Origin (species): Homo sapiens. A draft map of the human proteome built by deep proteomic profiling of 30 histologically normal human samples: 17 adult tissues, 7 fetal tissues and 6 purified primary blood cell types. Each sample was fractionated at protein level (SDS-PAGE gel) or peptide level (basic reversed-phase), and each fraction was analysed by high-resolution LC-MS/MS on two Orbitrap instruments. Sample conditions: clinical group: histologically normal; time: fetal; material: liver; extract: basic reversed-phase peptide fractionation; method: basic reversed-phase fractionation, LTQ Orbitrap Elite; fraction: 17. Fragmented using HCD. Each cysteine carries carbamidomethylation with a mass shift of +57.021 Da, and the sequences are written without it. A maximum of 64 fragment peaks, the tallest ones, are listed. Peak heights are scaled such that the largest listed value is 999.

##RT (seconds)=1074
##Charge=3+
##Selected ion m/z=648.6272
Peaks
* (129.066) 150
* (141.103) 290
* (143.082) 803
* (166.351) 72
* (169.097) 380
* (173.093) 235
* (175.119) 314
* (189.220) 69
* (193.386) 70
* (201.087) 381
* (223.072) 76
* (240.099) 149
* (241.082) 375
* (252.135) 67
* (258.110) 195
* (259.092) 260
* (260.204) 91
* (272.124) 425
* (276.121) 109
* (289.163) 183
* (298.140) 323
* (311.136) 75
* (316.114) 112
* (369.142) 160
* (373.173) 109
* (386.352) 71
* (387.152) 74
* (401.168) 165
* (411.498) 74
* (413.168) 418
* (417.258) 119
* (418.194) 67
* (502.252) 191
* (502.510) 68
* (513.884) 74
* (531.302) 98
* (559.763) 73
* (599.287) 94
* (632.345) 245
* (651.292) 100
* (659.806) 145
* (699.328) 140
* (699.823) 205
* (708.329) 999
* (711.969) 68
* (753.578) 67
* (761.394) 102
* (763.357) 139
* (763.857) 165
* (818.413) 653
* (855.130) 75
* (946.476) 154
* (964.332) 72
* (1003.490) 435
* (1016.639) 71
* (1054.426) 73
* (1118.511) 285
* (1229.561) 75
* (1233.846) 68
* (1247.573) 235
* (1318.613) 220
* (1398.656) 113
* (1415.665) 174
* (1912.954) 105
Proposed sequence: AAEEQPAEDGQGETNKNR (99%)
Theoretical neutral mass: 1942.8617 Da | Backbone bonds with an ion: 16 of 17 | Measured neutral mass: 1942.860 Da
Marked peaks:
141.103 int(PA-CO)
143.082 b2
169.097 int(PA)
173.093 int(AE-CO)
175.119 y1
201.087 int(AE)
240.099 int(EQ-H2O)
241.082 int(EE-H2O)
258.110 int(EQ)
259.092 int(EE)
272.124 b3
289.163 y2
298.140 int(PAE)
316.114 int(AED)
369.142 int(EEQ-H2O)
373.173 a4
387.152 int(EEQ)
401.168 b4
413.168 int(PAED)
417.258 y3
502.252 y9^2+
531.302 y4
559.763 y10^2+
632.345 y5
651.292 y12-NH3^2+
659.806 y12^2+
699.328 y13-H2O^2+
699.823 y13-NH3^2+
708.329 y13^2+
761.394 y6
763.357 y14-H2O^2+
763.857 y14-NH3^2+
818.413 y7
946.476 y8
1003.490 y9
1118.511 y10
1229.561 y11-H2O
1247.573 y11
1318.613 y12
1415.665 y13